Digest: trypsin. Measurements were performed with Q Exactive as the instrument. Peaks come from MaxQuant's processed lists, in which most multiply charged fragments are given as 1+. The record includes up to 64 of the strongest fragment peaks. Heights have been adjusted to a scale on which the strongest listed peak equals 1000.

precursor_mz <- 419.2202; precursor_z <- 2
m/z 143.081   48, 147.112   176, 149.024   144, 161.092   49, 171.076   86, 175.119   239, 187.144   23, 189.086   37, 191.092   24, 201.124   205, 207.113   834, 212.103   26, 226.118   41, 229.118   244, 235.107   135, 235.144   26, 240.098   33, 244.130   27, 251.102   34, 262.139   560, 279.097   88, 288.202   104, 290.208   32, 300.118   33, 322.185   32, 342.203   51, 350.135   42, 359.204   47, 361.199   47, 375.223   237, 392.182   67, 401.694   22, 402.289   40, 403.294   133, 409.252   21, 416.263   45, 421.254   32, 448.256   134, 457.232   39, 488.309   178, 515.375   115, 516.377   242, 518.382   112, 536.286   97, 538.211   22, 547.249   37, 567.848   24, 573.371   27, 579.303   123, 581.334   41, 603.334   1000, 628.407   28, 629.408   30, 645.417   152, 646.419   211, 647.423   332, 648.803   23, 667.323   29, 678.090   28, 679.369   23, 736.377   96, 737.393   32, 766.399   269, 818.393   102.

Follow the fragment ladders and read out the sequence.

The precursor is at m/z 419.2202, its charge is 2+, and its neutral mass is 836.426 Da.

In the y series, reading runs from the C-terminus and begins at water plus a proton (19.018):
y1 147.112: +128.094 = K
y2 262.139: +115.027 = D
y3 375.223: +113.084 = L/I
y4 488.309: +113.086 = L/I
y5 603.334: +115.025 = D
y6 766.399: +163.065 = Y
Subtract the last y ion from the whole peptide (MH+): 71.03 = A

Starting from a proton (1.007), the b series reads from the N-terminus:
b2 235.107: +234.100 = a gap that may be A + Y, or F + S, or H + P (this step gives no order)
b3 350.135: +115.028 = D

AYDLLDK, calculated mass 836.428 Da, is the peptide that was matched. These steps cannot tell L from I.

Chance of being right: 99%
Fragment annotation:
147.112	y1
201.124	DL-CO internal
207.113	a2
229.118	DL internal
235.107	b2
244.130	y2-H2O
251.102	YD-CO internal
262.139	y2
279.097	YD internal
342.203	DLL internal
350.135	b3
375.223	y3
392.182	YDL internal
457.232	DLLD internal
488.309	y4
603.334	y5
766.399	y6